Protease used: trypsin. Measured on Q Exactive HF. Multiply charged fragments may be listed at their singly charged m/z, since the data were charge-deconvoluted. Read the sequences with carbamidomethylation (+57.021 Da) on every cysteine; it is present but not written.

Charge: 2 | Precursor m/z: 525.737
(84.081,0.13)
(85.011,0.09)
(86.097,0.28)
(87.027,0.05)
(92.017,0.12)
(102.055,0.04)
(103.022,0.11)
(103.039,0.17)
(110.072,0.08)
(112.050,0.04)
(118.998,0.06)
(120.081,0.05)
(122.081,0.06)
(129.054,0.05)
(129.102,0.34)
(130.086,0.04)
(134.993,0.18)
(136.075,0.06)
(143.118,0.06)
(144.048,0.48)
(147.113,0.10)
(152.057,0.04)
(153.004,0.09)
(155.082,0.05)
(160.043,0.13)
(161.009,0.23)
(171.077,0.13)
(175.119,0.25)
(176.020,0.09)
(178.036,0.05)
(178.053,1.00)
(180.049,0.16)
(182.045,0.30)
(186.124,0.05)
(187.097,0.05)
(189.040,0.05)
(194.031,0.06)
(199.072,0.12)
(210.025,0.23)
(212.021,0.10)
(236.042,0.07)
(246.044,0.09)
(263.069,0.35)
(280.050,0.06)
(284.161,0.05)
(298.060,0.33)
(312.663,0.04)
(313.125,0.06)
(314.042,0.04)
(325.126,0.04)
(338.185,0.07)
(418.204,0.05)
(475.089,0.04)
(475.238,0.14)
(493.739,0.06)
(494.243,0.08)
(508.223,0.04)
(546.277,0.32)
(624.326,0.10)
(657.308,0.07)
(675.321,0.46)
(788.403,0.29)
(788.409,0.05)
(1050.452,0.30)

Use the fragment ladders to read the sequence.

Converting the precursor at m/z 525.737 (2+) to neutral mass gives 1049.459 Da.

For the y series, read from the C-terminus and start from water plus a proton (19.018):
y1 175.119: +156.101 = R
y2 338.185: +163.066 = Y
y3 475.238: +137.053 = H
y4 546.277: +71.039 = A
y5 675.321: +129.044 = E
y6 788.403: +113.082 = L/I
Gap from the last y ion to MH+: 262.06 = a gap that may be D + M(+15.99), or M + M (this step gives no order)

The steps fix {262.06}LEAHYR, where a mass stands for residues that they leave open. Leu and Ile weigh the same, so both are written L.

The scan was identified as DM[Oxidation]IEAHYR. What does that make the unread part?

Gap 262.06 -> DM[Oxidation] (262.062)
Its calculated mass is 1049.460 Da, and the precursor gives 1049.459.

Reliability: 0.99
What each peak is: immonium L/I (86.10) | immonium E (102.06) | immonium H (110.07) | immonium Y (136.08) | y(1) (175.12) | b(2)-CH4SO (199.07) | b(2) (263.07) | y(2) (338.19) | y(3) (475.24) | precursor-CH4SO^2+ (493.74) | y(4) (546.28) | y(5)-H2O (657.31) | y(5) (675.32) | y(6) (788.40)